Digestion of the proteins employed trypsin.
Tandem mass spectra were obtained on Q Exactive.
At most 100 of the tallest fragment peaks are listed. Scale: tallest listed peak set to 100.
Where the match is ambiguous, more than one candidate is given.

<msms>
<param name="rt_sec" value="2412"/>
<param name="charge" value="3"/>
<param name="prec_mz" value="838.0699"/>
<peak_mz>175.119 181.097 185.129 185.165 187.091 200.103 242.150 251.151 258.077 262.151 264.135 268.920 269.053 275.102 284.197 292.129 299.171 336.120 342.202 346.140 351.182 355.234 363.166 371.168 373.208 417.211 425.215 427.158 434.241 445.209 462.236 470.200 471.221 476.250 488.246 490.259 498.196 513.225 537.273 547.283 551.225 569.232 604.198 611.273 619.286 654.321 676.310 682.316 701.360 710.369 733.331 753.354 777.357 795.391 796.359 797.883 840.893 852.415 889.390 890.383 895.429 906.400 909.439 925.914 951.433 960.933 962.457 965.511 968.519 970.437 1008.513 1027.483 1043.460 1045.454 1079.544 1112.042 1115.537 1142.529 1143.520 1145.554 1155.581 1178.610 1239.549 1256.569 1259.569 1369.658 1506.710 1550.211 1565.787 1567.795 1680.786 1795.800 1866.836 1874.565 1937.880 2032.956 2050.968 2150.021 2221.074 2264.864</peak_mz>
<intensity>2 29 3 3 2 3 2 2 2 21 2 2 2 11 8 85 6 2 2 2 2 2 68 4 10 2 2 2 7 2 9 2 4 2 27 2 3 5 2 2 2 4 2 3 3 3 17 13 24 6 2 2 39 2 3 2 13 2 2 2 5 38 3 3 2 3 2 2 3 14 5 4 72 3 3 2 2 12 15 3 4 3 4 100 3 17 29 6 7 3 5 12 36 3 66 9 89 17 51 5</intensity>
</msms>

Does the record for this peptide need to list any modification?
No reportable modification.

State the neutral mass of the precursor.
Result 2511.188 Da; calc: (m/z − 1.00728) × 3.

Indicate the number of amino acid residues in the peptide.
Its length is 23 residues.

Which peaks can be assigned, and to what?
175.12,y1
185.13,internal IA
200.10,internal QA
251.15,internal HI
262.15,y2
264.14,a2
275.10,b2-NH3
284.20,internal AVI
292.13,b2
299.17,internal QAV
346.14,b3-NH3
355.23,internal AVIA
363.17,b3
425.22,internal SSHI
427.16,internal DSSH
434.24,a4
445.21,b4-NH3
462.24,b4
471.22,y4-NH3
488.25,y4
513.23,y9-H2O++
619.29,y5
676.31,y6
777.36,y7
795.39,b15-NH3++
840.89,y15++
906.40,y8
960.93,y18-NH3++
1043.46,y9
1142.53,y10
1239.55,y11-NH3
1256.57,y11
1369.66,y12
1506.71,y13
1680.79,y15
1795.80,y16
1866.84,y17
1937.88,y18
2032.96,y19-H2O
2050.97,y19
2150.02,y20
2221.07,y21

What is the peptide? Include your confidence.
YQAVIAADSSHINVHETGMPESR (confident)

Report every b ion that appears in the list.
b2, b3 and b4.